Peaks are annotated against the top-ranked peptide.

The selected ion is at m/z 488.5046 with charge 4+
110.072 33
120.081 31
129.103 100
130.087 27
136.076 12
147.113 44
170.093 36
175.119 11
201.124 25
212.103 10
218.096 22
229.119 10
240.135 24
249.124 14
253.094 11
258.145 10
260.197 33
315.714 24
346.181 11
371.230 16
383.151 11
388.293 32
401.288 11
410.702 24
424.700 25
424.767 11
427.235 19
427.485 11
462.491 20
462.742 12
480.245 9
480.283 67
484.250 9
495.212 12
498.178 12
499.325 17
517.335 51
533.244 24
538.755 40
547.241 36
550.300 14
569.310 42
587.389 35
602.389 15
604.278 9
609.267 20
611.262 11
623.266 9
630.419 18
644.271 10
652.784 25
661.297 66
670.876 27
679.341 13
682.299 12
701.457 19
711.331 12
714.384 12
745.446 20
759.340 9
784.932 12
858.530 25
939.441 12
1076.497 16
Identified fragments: -
ID: unassigned

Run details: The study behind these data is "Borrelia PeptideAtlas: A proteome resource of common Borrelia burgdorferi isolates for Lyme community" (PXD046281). Source species: Borreliella burgdorferi. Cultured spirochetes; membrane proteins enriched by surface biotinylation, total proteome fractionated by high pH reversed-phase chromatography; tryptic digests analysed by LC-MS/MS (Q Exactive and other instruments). Recorded for this sample: run type: fraction series; strain: B31-5A4; extract: total proteome, high pH reversed-phase fractionation; fraction: fraction 3.